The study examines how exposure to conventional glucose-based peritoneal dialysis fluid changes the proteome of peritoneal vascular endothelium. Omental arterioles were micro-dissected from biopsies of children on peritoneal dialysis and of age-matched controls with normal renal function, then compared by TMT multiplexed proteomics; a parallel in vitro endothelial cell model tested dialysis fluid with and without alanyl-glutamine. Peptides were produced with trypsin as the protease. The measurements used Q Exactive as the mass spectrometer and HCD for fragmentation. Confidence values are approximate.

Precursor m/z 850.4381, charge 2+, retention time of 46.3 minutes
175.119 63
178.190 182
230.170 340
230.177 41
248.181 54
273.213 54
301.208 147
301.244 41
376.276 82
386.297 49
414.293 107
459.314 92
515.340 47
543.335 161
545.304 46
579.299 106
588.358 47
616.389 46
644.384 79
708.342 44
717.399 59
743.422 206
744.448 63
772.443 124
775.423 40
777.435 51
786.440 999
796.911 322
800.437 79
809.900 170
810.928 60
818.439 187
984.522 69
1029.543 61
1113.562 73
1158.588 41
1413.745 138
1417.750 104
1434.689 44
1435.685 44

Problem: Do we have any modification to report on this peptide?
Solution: Yes, list a TMT 6/10/11-plex tag on the N-terminus, oxidation on M6, oxidation on M9 and a TMT 6/10/11-plex tag on K10.

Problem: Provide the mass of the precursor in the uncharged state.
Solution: 1698.862 Da, found by subtracting 1.00728 from the m/z and multiplying the difference by 2.

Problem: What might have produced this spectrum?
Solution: [TMT6plex]-ALETQM[Oxidation]EEM[Oxidation]K[TMT6plex]
Chance of being right: 0.99

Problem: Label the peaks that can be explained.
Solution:
- y1 +K[TMT6plex], 376.276
- b1 +[TMT6plex]-A, 301.208
- b2 +L, 414.293
- b3 +E, 543.335
- b4 +T, 644.384
- b5 +Q, 772.443
- y2-CH4SO, 459.314
- y3-CH4SO, 588.358
- y4-CH4SO, 717.399
- b7-CH4SO, 984.522
- b8-CH4SO, 1113.562
- a1, 273.213
- a2, 386.297
- a3, 515.340
- a4, 616.389
- a5, 744.448
- parent-CH4SO^2, 818.439
- intact tag, 230.170